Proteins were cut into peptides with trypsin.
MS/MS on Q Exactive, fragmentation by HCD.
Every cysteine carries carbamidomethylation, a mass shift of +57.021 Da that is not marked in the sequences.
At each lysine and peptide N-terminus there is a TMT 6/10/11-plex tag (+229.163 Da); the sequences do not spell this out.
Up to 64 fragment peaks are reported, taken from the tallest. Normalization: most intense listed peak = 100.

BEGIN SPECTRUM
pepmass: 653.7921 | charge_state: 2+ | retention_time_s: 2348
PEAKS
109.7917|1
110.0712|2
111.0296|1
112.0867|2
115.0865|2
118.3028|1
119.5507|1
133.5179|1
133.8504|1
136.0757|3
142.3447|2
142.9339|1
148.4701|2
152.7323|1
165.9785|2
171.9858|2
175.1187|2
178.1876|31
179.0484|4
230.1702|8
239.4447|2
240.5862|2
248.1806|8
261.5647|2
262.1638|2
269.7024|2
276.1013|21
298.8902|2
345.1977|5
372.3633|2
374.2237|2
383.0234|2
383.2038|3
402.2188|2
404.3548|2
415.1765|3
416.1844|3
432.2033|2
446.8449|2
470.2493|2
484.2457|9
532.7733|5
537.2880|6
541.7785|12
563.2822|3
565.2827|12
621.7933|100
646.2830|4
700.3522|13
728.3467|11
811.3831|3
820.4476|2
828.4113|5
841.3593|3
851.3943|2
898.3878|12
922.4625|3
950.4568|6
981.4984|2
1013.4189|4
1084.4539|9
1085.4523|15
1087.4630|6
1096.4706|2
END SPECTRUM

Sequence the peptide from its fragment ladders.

Precursor m/z 653.7921 at 2+ works out to 1305.570 Da neutral mass.

We read the y series from the C-terminus, starting from water plus a proton (19.018):
y1 179.0484: +160.0306 = C(+57.02)
y2 276.1013: +97.0529 = P
y3 432.2033: +156.1020 = R
Step from the last y ion to MH+: 874.37 = a gap that this step does not resolve

b series read N-terminus first; origin at a proton (1.007):
b1 345.1977: +344.1904 = D with the terminal +229.16
b2 402.2188: +57.0211 = G
b3 565.2827: +163.0639 = Y
b4 728.3467: +163.0640 = Y

Given the precursor mass, the b ion at 728.3467 and the y ion at 432.2033 break bonds that are 147.03 apart: M(+15.99)

The matched peptide is DGYYM[Oxidation]RPC, calculated mass 1305.568 Da.

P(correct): 0.99
Labelled peaks:
179.0484 → y1 +C
276.1013 → y2 +P
432.2033 → y3 +R
345.1977 → b1 +D
402.2188 → b2 +G
565.2827 → b3 +Y
728.3467 → b4 +Y
415.1765 → y3-17
898.3878 → y7-64
811.3831 → b5-64
374.2237 → a2
537.2880 → a3
700.3522 → a4
621.7933 → parent-64^2+
112.0867 → R-17 immonium
136.0757 → Y immonium
230.1702 → cleaved tag